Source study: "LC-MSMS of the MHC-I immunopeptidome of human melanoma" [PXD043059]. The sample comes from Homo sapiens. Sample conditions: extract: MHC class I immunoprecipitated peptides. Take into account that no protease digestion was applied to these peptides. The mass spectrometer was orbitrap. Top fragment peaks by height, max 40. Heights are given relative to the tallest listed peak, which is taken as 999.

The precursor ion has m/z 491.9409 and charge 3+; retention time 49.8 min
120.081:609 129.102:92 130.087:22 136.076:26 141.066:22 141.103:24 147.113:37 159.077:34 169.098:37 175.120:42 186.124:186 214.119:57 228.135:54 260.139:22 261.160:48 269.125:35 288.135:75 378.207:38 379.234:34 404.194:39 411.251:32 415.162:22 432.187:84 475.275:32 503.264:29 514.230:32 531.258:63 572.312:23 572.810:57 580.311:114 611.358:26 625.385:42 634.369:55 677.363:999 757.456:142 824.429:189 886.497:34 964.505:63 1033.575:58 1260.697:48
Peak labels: imm F = 120.081, y1-H2O = 129.102, y1-NH3 = 130.087, y1 = 147.113, a2 = 186.124, b2 = 214.119, y8++ = 379.234, y11-H2O++ = 572.312, y11-NH3++ = 572.810, y8 = 757.456, y9 = 886.497, y10 = 1033.575, y12 = 1260.697
Candidate peptides:
1) NVVQFEPSKGAIGK [good]
Elemental formula: C66H108N18O20
Intensity explained: 38%
Cleavages seen: 5 of 13
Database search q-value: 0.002
Order taken from the database: N1-V2, V3-Q4, P7-G13